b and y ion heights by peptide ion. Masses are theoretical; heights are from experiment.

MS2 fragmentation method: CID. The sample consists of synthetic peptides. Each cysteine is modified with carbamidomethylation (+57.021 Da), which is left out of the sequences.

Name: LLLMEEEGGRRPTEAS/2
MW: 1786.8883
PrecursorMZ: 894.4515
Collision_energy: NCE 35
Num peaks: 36
306.13 1 y3
340.26 7 b3
407.18 2 y4
437.23 1 y8^2
465.74 11 y9^2
471.30 1 b4
504.23 6 y5
530.26 16 y10^2
594.78 34 y11^2
600.34 3 b5
642.84 19 b11^2
659.31 5 y12^2
660.33 14 y6
691.37 3 b12^2
724.83 14 y13^2
729.39 5 b6
741.89 6 b13^2
781.37 12 y14^2
806.41 100 b14^2
816.43 3 y7
837.91 5 y15^2
841.93 55 b15^2
858.43 8 b7
873.45 17 y8
915.45 3 b8
930.48 25 y9
972.47 2 b9
1059.52 9 y10
1128.57 16 b10
1188.56 4 y11
1284.67 8 b11
1317.60 1 y12
1381.73 1 b12
1448.64 1 y13
1561.73 1 y14
1611.82 1 b14

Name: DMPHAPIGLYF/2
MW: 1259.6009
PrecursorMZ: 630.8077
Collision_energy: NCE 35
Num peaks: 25
247.07 1 b2
325.14 1 b6^2
329.15 46 y2
344.13 1 b3
410.19 1 b8^2
442.23 3 y3
459.25 2 y8^2
466.74 16 b9^2
481.19 4 b4
499.26 6 y4
507.77 13 y9^2
548.27 100 b10^2
552.22 6 b5
573.29 7 y10^2
612.34 34 y5
649.28 2 b6
709.39 5 y6
762.36 13 b7
780.43 3 y7
819.38 5 b8
917.49 2 y8
932.47 99 b9
1014.54 7 y9
1095.53 19 b10
1145.58 1 y10

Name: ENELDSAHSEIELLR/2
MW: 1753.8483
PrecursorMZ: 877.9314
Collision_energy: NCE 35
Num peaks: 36
288.20 3 y2
373.14 3 b3
401.29 12 y3
486.22 2 b4
492.21 1 b9^2
498.78 4 y8^2
530.33 14 y4
534.30 3 y9^2
577.81 12 y10^2
601.25 4 b5
613.27 1 b11^2
635.33 8 y11^2
643.41 18 y5
688.28 2 b6
691.87 22 y12^2
734.33 3 b13^2
756.39 17 y13^2
759.32 5 b7
772.46 14 y6
790.88 3 b14^2
813.41 27 y14^2
859.49 100 y7
896.37 10 b8
983.41 5 b9
996.55 68 y8
1067.58 24 y9
1112.45 9 b10
1154.62 41 y10
1225.53 6 b11
1269.64 27 y11
1354.58 8 b12
1382.73 5 y12
1467.66 3 b13
1511.77 2 y13
1580.74 8 b14
1625.81 1 y14

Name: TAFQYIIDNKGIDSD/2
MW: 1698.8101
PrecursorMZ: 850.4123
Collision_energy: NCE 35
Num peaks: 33
320.16 4 b3
336.10 16 y3
432.19 2 y8^2
448.22 10 b4
449.19 5 y4
506.21 9 y5
545.27 1 y10^2
611.28 26 b5
626.32 7 b11^2
626.81 6 y11^2
634.30 14 y6
682.86 10 b12^2
690.84 8 y12^2
724.37 56 b6
740.38 98 b13^2
748.35 50 y7
764.37 36 y13^2
783.89 95 b14^2
799.89 1 y14^2
837.45 28 b7
863.37 80 y8
952.48 22 b8
976.46 100 y9
1066.52 7 b9
1089.54 58 y10
1194.62 15 b10
1251.64 14 b11
1252.61 47 y11
1364.72 79 b12
1380.66 6 y12
1479.75 9 b13
1527.73 2 y13
1598.77 1 y14

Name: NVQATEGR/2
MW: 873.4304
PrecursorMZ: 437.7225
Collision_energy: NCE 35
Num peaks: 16
175.12 6 y1
214.12 27 b2
232.14 7 y2
267.14 3 y5^2
331.17 16 y6^2
342.18 21 b3
361.18 5 y3
380.70 11 y7^2
413.21 19 b4
462.23 18 y4
514.26 5 b5
533.27 30 y5
643.30 4 b6
661.33 100 y6
700.33 2 b7
760.39 1 y7

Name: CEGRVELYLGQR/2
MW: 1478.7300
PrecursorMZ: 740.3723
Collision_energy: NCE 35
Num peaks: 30
290.08 3 b2
303.18 1 y2
347.10 2 b3
360.20 5 y3
366.16 1 b6^2
375.22 1 y6^2
422.70 1 b7^2
473.28 6 y4
489.27 1 y8^2
503.20 7 b4
504.23 5 b8^2
560.78 1 b9^2
567.32 3 y9^2
589.29 1 b10^2
595.84 100 y10^2
602.27 4 b5
636.35 13 y5
653.32 2 b11^2
660.36 3 y11^2
731.31 85 b6
749.43 26 y6
844.40 8 b7
878.47 18 y7
977.54 22 y8
1007.46 14 b8
1120.55 15 b9
1133.64 1 y9
1177.57 6 b10
1190.66 1 y10
1305.63 11 b11

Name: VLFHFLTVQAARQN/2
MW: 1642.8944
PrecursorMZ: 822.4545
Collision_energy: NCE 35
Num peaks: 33
261.12 2 y2
360.23 2 b3
417.22 19 y3
479.28 1 b8^2
488.26 13 y4
497.29 16 b4
500.78 1 y9^2
543.31 4 b9^2
559.29 25 y5
574.31 1 y10^2
578.83 3 b10^2
614.35 2 b11^2
642.84 44 y11^2
644.36 39 b5
687.35 43 y6
692.40 39 b12^2
716.38 40 y12^2
756.43 100 b13^2
757.44 48 b6
772.92 9 y13^2
786.42 33 y7
858.49 15 b7
887.47 54 y8
957.56 19 b8
1000.55 69 y9
1085.61 18 b9
1147.62 63 y10
1156.65 15 b10
1227.69 19 b11
1284.68 9 y11
1383.79 12 b12
1431.75 2 y12
1511.85 1 b13

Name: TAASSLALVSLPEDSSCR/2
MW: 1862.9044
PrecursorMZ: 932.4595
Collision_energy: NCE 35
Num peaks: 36
331.16 1 b4
335.15 1 y2
418.19 1 b5
422.18 1 y3
509.21 2 y4
525.73 1 y9^2
531.28 1 b6
575.26 1 y10^2
602.31 1 b7
624.24 2 y5
667.32 1 y12^2
715.40 5 b8
753.28 1 y6
767.38 1 y14^2
810.90 1 y15^2
814.47 19 b9
846.42 1 y16^2
850.34 100 y7
881.94 1 y17^2
901.50 11 b10
963.42 30 y8
1014.58 7 b11
1050.45 60 y9
1111.64 1 b12
1149.52 18 y10
1240.68 1 b13
1262.60 8 y11
1333.64 5 y12
1355.71 1 b14
1442.74 1 b15
1446.73 1 y13
1529.77 1 b16
1533.76 1 y14
1620.79 1 y15
1689.80 1 b17
1691.83 1 y16

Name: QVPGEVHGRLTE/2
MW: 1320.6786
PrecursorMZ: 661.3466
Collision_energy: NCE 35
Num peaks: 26
228.13 4 b2
249.11 2 y2
325.19 1 b3
362.19 1 y3
382.21 1 b4
406.22 1 y7^2
470.75 1 y8^2
499.26 2 y9^2
511.25 2 b5
518.29 3 y4
537.30 3 b10^2
547.78 100 y10^2
575.31 7 y5
587.82 6 b11^2
597.32 9 y11^2
610.32 3 b6
712.37 9 y6
747.38 2 b7
804.40 1 b8
811.44 4 y7
940.48 1 y8
960.50 1 b9
997.51 2 y9
1073.59 1 b10
1094.56 29 y10
1174.63 1 b11

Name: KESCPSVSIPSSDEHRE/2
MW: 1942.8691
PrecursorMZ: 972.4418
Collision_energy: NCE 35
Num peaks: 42
304.16 1 y2
345.18 1 b3
438.20 1 b8^2
441.22 13 y3
478.71 1 y8^2
505.21 3 b4
535.25 1 y9^2
543.27 1 b10^2
570.26 15 y4
578.77 1 y10^2
602.26 1 b5
628.30 1 y11^2
630.30 1 b12^2
685.29 2 y5
689.29 1 b6
720.34 4 y13^2
752.34 1 b14^2
772.32 4 y6
788.36 13 b7
800.36 3 y14^2
820.86 1 b15^2
843.87 8 y15^2
859.35 4 y7
875.39 6 b8
898.92 19 b16^2
908.39 13 y16^2
956.41 100 y8
988.48 21 b9
1069.49 12 y9
1085.53 1 b10
1156.52 40 y10
1172.56 1 b11
1255.59 5 y11
1259.59 1 b12
1342.62 3 y12
1374.62 13 b13
1439.68 31 y13
1503.66 7 b14
1599.71 2 y14
1640.72 1 b15
1686.74 3 y15
1815.78 1 y16

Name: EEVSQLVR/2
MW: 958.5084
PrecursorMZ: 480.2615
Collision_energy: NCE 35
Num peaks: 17
175.12 68 y1
258.17 1 y4^2
259.09 11 b2
274.19 69 y2
301.68 5 y5^2
351.22 35 y6^2
358.16 5 b3
387.27 91 y3
415.74 1 y7^2
445.19 1 b4
515.33 33 y4
573.25 1 b5
602.36 100 y5
686.34 5 b6
701.43 27 y6
785.40 5 b7
830.47 1 y7

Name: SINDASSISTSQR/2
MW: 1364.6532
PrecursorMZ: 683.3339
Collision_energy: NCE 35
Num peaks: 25
201.12 2 b2
303.18 3 y2
315.17 3 b3
390.21 18 y3
430.19 10 b4
433.22 1 y8^2
491.26 20 y4
501.23 12 b5
526.25 1 y10^2
578.29 100 y5
583.28 41 y11^2
588.26 14 b6
675.29 15 b7
691.37 38 y6
778.41 54 y7
788.38 24 b8
865.44 73 y8
875.41 7 b9
936.47 29 y9
976.46 5 b10
1051.50 20 y10
1063.49 2 b11
1165.54 19 y11
1191.55 4 b12
1278.63 1 y12